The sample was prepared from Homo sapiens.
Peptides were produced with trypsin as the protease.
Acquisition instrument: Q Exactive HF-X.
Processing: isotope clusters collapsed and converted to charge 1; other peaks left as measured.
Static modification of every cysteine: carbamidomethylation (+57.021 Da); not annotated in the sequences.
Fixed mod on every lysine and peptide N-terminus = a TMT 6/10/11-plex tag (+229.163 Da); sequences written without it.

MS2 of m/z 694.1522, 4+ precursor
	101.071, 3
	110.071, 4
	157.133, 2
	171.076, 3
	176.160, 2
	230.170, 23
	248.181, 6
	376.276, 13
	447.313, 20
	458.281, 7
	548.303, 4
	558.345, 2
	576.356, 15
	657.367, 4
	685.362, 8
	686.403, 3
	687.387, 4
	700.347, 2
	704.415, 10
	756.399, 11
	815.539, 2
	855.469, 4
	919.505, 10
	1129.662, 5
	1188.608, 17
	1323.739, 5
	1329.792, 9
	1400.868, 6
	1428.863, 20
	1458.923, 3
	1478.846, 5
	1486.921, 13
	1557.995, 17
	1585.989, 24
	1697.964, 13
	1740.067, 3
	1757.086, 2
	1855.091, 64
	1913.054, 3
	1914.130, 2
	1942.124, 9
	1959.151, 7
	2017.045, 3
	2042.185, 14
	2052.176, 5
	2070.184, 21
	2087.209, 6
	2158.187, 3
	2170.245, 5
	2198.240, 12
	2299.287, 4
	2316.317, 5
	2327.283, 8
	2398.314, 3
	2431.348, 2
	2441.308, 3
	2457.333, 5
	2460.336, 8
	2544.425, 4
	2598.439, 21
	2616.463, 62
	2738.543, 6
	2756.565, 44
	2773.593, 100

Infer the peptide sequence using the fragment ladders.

For the precursor at m/z 694.1522 in charge state 4+, the neutral mass is 2772.580 Da.

Series: y; read from: C-terminus; start: water plus a proton (19.018):
y1 376.276: +357.258 = K(+229.16)
y2 447.313: +71.037 = A
y3 576.356: +129.043 = E
y4 704.415: +128.059 = Q
y6 919.505: +215.090 = perhaps N + T, or Q + S (order unknown)
y ion 1188.608: +269.103 = a gap, not read here
y ion 2316.317: +1127.709 = a gap, not read here
y ion 2431.348: +115.031 = D
Step from the final y ion to the whole peptide (MH+): 342.24 = L/I with the terminal +229.16

Stepping through the b ions from the N-terminus, beginning from a proton (1.007):
b2 458.281: +457.274 = perhaps D + L/I, or E + V, or M + P, after taking off the terminal +229.16 (order unknown)
b3 815.539: +357.258 = K(+229.16)
b ion 1129.662: +314.123 = perhaps Q + W (order unknown)
b ion 1486.921: +357.259 = K(+229.16)
b ion 1585.989: +99.068 = V
b ion 1740.067: +154.078 = perhaps G + P (order unknown)
b ion 1855.091: +115.024 = D
b ion 1942.124: +87.033 = S
b ion 2070.184: +128.060 = Q
b ion 2198.240: +128.056 = Q
b ion 2327.283: +129.043 = E
b ion 2398.314: +71.031 = A
What is left from the last b ion to MH+ less water: 357.26 = K(+229.16)

Combined: LDK<gap 314.123>KV<gap 154.078>DSQQEAK. These steps give only the mass of each gap. L = Leu or Ile.

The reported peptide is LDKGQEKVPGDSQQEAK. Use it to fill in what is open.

GQE accounts for the 314.123 gap (calc. 314.123).
PG accounts for the 154.078 gap (calc. 154.074).
Peptide mass: 2772.579 Da (calculated).

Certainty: 99%
Identified fragments: Q immonium (101.07) | tag ion (230.17) | y1 (376.28) | y2 (447.31) | b2 (458.28) | y3-H2O (558.35) | y3 (576.36) | y4-H2O (686.40) | y4-NH3 (687.39) | y4 (704.42) | b3 (815.54) | y6 (919.51) | b6 (1129.66) | y9 (1188.61) | a7 (1458.92) | b7 (1486.92) | a8 (1558.00) | b8 (1585.99) | b10 (1740.07) | b11 (1855.09) | a12 (1914.13) | b12 (1942.12) | a13 (2042.19) | b13-H2O (2052.18) | b13 (2070.18) | a14 (2170.25) | b14 (2198.24) | y15-NH3 (2299.29) | y15 (2316.32) | b15 (2327.28) | b16 (2398.31) | y16 (2431.35) | prec (2773.59)